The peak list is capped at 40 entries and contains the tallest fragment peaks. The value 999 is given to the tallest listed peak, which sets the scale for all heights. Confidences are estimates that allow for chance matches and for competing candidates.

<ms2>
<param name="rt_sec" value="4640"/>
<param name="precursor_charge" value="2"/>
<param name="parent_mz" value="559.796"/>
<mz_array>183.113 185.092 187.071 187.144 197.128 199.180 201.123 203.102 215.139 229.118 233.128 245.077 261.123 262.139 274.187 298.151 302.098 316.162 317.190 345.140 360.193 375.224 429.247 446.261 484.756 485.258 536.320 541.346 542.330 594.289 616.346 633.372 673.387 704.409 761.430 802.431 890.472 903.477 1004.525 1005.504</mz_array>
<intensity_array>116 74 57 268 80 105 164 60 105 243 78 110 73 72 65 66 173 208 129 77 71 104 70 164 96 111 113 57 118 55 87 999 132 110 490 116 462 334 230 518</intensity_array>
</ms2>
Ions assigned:
633.372 y5
1005.504 y9
761.430 y7
890.472 y8
229.118 b2
302.098 DEG internal
201.123 a2
317.190 y5++
536.320 y4
245.077 DE internal
704.409 y6
616.346 y5-NH3
233.128 PY-CO internal
261.123 PY internal
360.193 PYV internal
274.187 y2
187.071 EG internal
Best hit: LDEGAPYVVR - 99%
Elemental formula: C50H79N13O16
Share of listed intensity explained: 58%
Cleavages seen: 7 of 9
Neutral mass: 1117.577 Da
Further peaks fit a co-eluting peptide: ITTENLALDK (2+, m/z 559.31): b2 215.139, y2 262.139, y3 375.224, y4 446.261, y6 673.387, y7 802.431, y8 903.477, y9 1004.525

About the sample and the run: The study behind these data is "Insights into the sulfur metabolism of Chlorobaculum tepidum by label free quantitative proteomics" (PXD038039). In terms of species, the sample is from Chlorobaculum tepidum TLS. Sample details: material: whole cell lysate; time: 40 hours post incubation. Digestion enzyme: trypsin. Fragmentation method: HCD.